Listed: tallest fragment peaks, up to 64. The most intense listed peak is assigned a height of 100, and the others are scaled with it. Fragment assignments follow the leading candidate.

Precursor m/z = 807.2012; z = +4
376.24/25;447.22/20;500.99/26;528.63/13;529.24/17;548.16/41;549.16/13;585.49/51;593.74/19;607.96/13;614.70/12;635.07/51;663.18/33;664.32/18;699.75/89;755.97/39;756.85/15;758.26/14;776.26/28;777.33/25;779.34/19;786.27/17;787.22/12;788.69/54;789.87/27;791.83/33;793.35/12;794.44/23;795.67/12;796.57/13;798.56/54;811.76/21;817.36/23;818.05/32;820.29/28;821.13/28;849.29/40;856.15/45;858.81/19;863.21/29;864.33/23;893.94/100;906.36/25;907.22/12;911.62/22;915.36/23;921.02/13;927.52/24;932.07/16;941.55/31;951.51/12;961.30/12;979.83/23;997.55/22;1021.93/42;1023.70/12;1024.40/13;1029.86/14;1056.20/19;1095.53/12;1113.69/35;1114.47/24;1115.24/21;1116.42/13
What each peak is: 376.24 is y1, 447.22 is y2, 548.16 is y3, 663.18 is y4, 776.26 is y5, 863.21 is y6, 798.56 is b3, 927.52 is b4, 528.63 is b5^2, 585.49 is b6^2, 635.07 is b7^2, 755.97 is b9^2, 820.29 is b10^2, 856.15 is b11^2, 1113.69 is b16^2, 788.69 is b17^3, 997.55 is b14-H2O^2, 758.26 is y12^2 or y5-H2O, 1056.20 is b15^2 or b5, 549.16 is y3 isotope, 664.32 is y4 isotope
Proposed peptide: (+229.16)-K(+229.16)PNEELVELEATSIVDHSLDTAK(+229.16)
Confidence: almost certain
Alternative assignments: none close
Monoisotopic mass: 3224.7749 Da | Precursor mass error: +0.3 ppm | Share of listed intensity explained: 39% | Protein match: Protoheme IX farnesyltransferase, mitochondrial (Cox10, Q8CFY5) | Residues: 112-134 | Species: Mus musculus

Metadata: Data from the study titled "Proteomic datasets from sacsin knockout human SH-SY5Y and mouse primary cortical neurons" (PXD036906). Sample from Mus musculus. Proteins were subjected to digestion with trypsin. Ion dissociation was performed by CID. MS2 resolution: low (0.5 m/z tolerance).